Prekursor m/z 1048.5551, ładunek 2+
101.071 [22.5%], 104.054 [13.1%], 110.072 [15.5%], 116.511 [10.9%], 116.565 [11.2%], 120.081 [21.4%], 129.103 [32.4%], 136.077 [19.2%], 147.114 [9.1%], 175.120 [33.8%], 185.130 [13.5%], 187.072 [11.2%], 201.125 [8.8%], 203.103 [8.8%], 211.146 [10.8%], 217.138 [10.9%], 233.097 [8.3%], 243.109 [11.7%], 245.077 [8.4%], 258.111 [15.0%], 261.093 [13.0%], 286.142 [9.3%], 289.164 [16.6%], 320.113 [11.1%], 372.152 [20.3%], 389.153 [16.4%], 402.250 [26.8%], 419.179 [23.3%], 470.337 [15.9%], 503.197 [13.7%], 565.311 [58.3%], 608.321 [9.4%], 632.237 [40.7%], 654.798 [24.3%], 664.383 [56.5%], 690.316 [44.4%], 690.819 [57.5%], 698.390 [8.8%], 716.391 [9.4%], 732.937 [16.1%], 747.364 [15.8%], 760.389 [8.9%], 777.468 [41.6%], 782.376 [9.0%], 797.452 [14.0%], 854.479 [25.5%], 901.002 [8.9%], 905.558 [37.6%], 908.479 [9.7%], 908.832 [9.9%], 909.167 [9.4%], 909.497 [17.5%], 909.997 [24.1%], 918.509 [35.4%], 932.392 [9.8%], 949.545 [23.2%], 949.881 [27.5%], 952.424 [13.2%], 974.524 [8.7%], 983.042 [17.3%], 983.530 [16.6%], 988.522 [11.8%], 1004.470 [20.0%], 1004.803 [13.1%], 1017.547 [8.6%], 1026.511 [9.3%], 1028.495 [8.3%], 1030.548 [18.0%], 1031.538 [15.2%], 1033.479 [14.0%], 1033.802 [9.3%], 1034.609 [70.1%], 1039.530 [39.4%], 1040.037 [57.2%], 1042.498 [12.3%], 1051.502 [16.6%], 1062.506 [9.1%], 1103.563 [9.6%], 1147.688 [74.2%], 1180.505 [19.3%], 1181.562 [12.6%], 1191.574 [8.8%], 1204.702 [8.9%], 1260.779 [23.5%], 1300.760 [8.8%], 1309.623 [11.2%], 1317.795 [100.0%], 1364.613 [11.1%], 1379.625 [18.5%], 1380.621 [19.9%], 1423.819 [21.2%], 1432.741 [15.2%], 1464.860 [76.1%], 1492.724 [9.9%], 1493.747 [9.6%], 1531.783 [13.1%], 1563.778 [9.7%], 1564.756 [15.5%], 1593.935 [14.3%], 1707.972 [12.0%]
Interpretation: MEQNEFGLIEKIVYLNR
Match confidence: firm, 99%
Modified residues: none
Elemental formula: C94H150N24O28S
Monoisotopic mass: 2095.0772 Da
Mass error: +8.8 ppm
Intensity explained: 58%
Bond coverage: 16 of 16
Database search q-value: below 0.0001
Measured neutral mass: 2095.096 Da
Stretches of unproven order: none
Matched peaks:
- 175.120: y1+
- 289.164: y2+
- 402.250: y3+
- 565.311: y4+
- 664.383: y5+
- 777.468: y6+
- 905.558: y7+
- 1034.609: y8+
- 1147.688: y9+
- 1260.779: y10+
- 1317.795: y11+
- 1464.860: y12+
- 732.937: y12++
- 1593.935: y13+
- 797.452: y13++
- 1707.972: y14+
- 854.479: y14++
- 918.509: y15++
- 983.042: y16++
- 261.093: b2+
- 389.153: b3+
- 503.197: b4+
- 632.237: b5+
- 1062.506: b9+
- 1432.741: b12+
- 1531.783: b13+
- 1300.760: y11-NH3+
- 909.497: y15-H2O++
- 909.997: y15-NH3++
- 974.524: y16-NH3++
- 932.392: b8-NH3+
- 233.097: a2+
- 1039.530: precursor-H2O++
- 1040.037: precursor-NH3++
- 243.109: internal QN
- 258.111: internal EQ
- 372.152: internal EQN
- 101.071: imm(Q)
- 104.054: imm(M)
- 120.081: imm(F)
- 136.077: imm(Y)

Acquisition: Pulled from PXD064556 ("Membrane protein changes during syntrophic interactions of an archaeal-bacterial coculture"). The study's record names Nitratidesulfovibrio vulgaris str. Hildenborough and Methanococcus maripaludis S2. The study examines how membrane proteins change when the methanogenic archaeon Methanococcus maripaludis grows in syntrophic coculture with the bacterium Desulfovibrio vulgaris. Monocultures of each partner and cocultures were grown anaerobically in CCMA medium to stationary phase, in 5 biological replicates each, and analysed by label-free proteomics. Conditions of this sample: material: whole cells; medium: CCMA medium, anaerobic, 37 °C; time: stationary phase. enzyme=trypsin. Instrument: Orbitrap Exploris 480, HCD.